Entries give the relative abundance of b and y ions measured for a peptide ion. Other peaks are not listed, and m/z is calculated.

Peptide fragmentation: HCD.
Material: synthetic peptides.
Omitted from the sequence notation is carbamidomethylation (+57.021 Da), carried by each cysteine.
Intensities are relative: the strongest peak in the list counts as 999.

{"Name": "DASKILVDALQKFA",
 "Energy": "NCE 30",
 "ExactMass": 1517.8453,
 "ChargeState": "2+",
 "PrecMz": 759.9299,
 "productMz": [187.071, 237.123, 274.103, 365.218, 402.198, 421.735, 457.253, 493.277, 513.795, 515.282, 606.361, 623.382, 628.366, 641.872, 666.898, 677.398, 702.417, 715.406, 727.435, 792.425, 842.462, 891.493, 913.499, 1004.578, 1026.583, 1117.662, 1154.642, 1282.737],
 "I": [178, 311, 89, 932, 444, 44, 133, 244, 67, 999, 111, 178, 511, 44, 178, 333, 111, 777, 555, 333, 311, 355, 488, 621, 466, 377, 555, 155],
 "label": ["b2", "y2", "b3", "y3", "b4", "b8++", "b9++", "y4", "b10++", "b5", "y5", "y11++", "b6", "b12++", "y12++", "y6", "y13++", "b13++", "b7", "y7", "b8", "y8", "b9", "y9", "b10", "y10", "b11", "b12"]}

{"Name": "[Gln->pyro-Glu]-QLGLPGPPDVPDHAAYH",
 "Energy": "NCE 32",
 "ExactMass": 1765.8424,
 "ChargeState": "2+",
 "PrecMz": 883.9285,
 "productMz": [156.077, 225.123, 282.145, 319.140, 390.177, 395.229, 461.214, 549.303, 561.254, 598.273, 609.781, 638.291, 686.818, 713.300, 810.353, 909.421, 1024.448, 1121.501, 1218.554, 1275.575, 1372.628, 1448.717],
 "I": [589, 40, 20, 190, 120, 280, 90, 50, 90, 220, 999, 150, 659, 30, 549, 230, 80, 330, 300, 120, 280, 30],
 "label": ["y1", "b2", "b3", "y2", "y3", "b4", "y4", "b6", "y10++", "y5", "y11++", "y12++", "y13++", "y6", "y7", "y8", "y9", "y10", "y11", "y12", "y13", "b15"]}

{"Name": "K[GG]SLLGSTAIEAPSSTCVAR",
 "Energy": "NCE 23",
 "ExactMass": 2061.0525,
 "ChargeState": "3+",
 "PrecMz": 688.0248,
 "productMz": [175.119, 436.745, 439.213, 443.261, 474.732, 493.287, 505.255, 539.253, 556.345, 557.809, 593.327, 595.795, 606.303, 613.367, 685.370, 693.335, 700.399, 780.367, 801.446, 859.425, 872.484, 877.420, 948.457, 985.568, 1077.499, 1114.610, 1185.647, 1190.583],
 "I": [20, 100, 460, 20, 130, 110, 20, 20, 30, 210, 110, 30, 40, 20, 10, 50, 20, 70, 40, 30, 300, 999, 190, 100, 160, 90, 140, 20],
 "label": ["y1", "b8++", "y8++", "b3", "y9++", "b9++", "y4", "y10++", "b4", "b10++", "b11++", "y11++", "y5", "b5", "b13++", "y6", "b6", "y7", "b7", "b16++", "b8", "y8", "y9", "b9", "y10", "b10", "b11", "y11"]}

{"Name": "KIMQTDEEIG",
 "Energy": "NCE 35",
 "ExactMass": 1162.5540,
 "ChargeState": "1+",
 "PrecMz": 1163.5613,
 "productMz": [242.186, 501.285, 602.333, 717.360, 846.403, 975.445, 1088.529],
 "I": [100, 240, 270, 869, 420, 999, 460],
 "label": ["b2", "b4", "b5", "b6", "b7", "b8", "b9"]}

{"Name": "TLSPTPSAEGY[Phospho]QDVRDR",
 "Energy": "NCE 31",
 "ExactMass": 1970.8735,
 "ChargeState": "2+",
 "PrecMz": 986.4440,
 "productMz": [175.119, 215.139, 290.146, 302.171, 446.247, 500.271, 545.315, 660.342, 688.286, 736.812, 787.336, 788.401, 835.862, 879.378, 935.920, 1088.452, 1217.495, 1288.532, 1375.564, 1427.573, 1472.617, 1670.717, 1797.769],
 "I": [150, 120, 20, 80, 20, 20, 120, 20, 20, 999, 160, 20, 769, 629, 80, 150, 70, 50, 50, 20, 240, 20, 20],
 "label": ["y1", "b2", "y2", "b3", "y3", "b5", "y4", "y5", "y11++", "y12++", "y13++", "y6", "y14++", "y15++", "y16++", "y8", "y9", "y10", "y11", "b13", "y12", "y14", "b16"]}

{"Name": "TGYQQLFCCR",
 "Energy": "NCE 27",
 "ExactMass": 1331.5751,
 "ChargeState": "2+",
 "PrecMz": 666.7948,
 "productMz": [159.076, 175.119, 322.140, 335.150, 378.170, 450.198, 495.180, 506.229, 578.257, 587.760, 616.271, 642.249, 691.341, 755.333, 838.409, 883.391, 1011.450, 1174.513, 1231.535],
 "I": [60, 70, 200, 130, 20, 180, 500, 120, 120, 140, 20, 999, 120, 769, 30, 899, 420, 60, 30],
 "label": ["b2", "y1", "b3", "y2", "y5++", "b4", "y3", "y7++", "b5", "y8++", "y9++", "y4", "b6", "y5", "b7", "y6", "y7", "y8", "y9"]}

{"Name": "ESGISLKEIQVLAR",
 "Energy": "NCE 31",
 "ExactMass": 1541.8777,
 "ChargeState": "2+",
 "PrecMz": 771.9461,
 "productMz": [175.119, 217.082, 246.156, 274.103, 359.240, 387.187, 474.219, 478.798, 535.340, 578.856, 586.367, 635.398, 663.909, 699.451, 707.425, 715.398, 828.494, 844.441, 956.589, 1069.673, 1085.584, 1156.705, 1184.652, 1269.789, 1297.736, 1326.810],
 "I": [170, 30, 90, 300, 140, 80, 130, 180, 40, 350, 280, 120, 270, 440, 240, 20, 989, 110, 999, 390, 20, 949, 20, 20, 20, 40],
 "label": ["y1", "b2", "y2", "b3", "y3", "b4", "b5", "y8++", "y9++", "y10++", "y5", "y11++", "y12++", "y6", "y13++", "b7", "y7", "b8", "y8", "y9", "b10", "y10", "b11", "y11", "b12", "y12"]}

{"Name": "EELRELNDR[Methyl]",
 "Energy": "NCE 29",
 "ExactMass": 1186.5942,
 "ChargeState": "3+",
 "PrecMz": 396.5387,
 "productMz": [189.135, 304.162, 408.720, 418.204, 465.262, 529.783, 531.289, 660.331],
 "I": [689, 300, 470, 999, 669, 150, 150, 110],
 "label": ["y1", "y2", "y6++", "y3", "y7++", "y8++", "y4", "y5"]}

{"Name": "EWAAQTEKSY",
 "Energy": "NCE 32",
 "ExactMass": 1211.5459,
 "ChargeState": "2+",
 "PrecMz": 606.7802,
 "productMz": [182.081, 269.113, 316.129, 378.182, 387.166, 397.208, 449.219, 458.203, 516.243, 526.251, 586.262, 627.298, 687.310, 755.357, 816.352, 826.394, 897.431, 1031.479],
 "I": [999, 785, 414, 57, 271, 771, 29, 71, 29, 285, 29, 814, 29, 371, 29, 657, 742, 71],
 "label": ["y1", "y2", "b2", "y6++", "b3", "y3", "y8++", "b4", "b9++", "y4", "b5", "y5", "b6", "y6", "b7", "y7", "y8", "b9"]}

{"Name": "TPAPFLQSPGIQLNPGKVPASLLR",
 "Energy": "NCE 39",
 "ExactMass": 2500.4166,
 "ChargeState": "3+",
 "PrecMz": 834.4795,
 "productMz": [175.119, 199.108, 270.145, 288.203, 328.708, 367.198, 401.287, 488.319, 514.266, 519.327, 559.356, 627.350, 656.409, 755.477, 830.499, 842.441, 874.015, 883.572, 940.594, 996.515, 1037.647, 1109.599, 1151.690, 1237.658, 1264.774, 1392.832, 1505.916, 1562.938, 1659.990, 1747.022],
 "I": [220, 330, 180, 40, 10, 30, 20, 40, 40, 50, 50, 60, 999, 260, 60, 60, 30, 80, 160, 100, 749, 40, 230, 20, 130, 80, 10, 20, 70, 20],
 "label": ["y1", "b2", "b3", "y2", "y6++", "b4", "y3", "y4", "b5", "y10++", "y5", "b6", "y6", "y7", "y16++", "b8", "y17++", "y8", "y9", "b10", "y10", "b11", "y11", "b12", "y12", "y13", "y14", "y15", "y16", "y17"]}

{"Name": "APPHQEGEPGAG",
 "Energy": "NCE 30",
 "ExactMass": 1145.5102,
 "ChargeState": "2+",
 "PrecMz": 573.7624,
 "productMz": [147.076, 169.097, 204.098, 301.151, 403.209, 423.691, 472.217, 500.728, 531.267, 536.246, 660.310, 717.331, 846.374, 978.428, 1000.448],
 "I": [100, 70, 40, 999, 40, 50, 70, 340, 50, 120, 60, 50, 829, 70, 170],
 "label": ["y2", "b2", "y3", "y4", "b4", "b8++", "b9++", "b10++", "b5", "b11++", "b6", "b7", "b8", "y10", "b10"]}

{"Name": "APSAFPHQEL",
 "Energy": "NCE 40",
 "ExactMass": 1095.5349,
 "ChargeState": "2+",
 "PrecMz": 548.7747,
 "productMz": [132.102, 169.097, 256.129, 327.166, 389.203, 513.256, 526.262, 623.315, 770.383, 841.420, 928.452],
 "I": [320, 440, 440, 90, 190, 40, 599, 999, 160, 70, 250],
 "label": ["y1", "b2", "b3", "b4", "y3", "y9++", "y4", "y5", "y6", "y7", "y8"]}

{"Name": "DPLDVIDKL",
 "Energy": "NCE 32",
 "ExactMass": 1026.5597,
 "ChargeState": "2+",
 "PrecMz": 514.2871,
 "productMz": [132.102, 213.087, 260.197, 326.171, 375.224, 441.198, 456.774, 488.308, 540.266, 587.376, 653.350, 702.403, 815.487],
 "I": [260, 659, 519, 539, 629, 709, 360, 360, 320, 330, 160, 999, 519],
 "label": ["y1", "b2", "y2", "b3", "y3", "b4", "y8++", "y4", "b5", "y5", "b6", "y6", "y7"]}

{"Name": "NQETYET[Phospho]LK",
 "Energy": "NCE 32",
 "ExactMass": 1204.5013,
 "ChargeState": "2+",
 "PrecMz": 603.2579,
 "productMz": [147.113, 243.109, 260.197, 372.151, 441.211, 473.199, 570.253, 733.317, 834.365, 963.407],
 "I": [400, 999, 260, 370, 120, 90, 200, 490, 889, 529],
 "label": ["y1", "b2", "y2", "b3", "y3", "b4", "y4", "y5", "y6", "y7"]}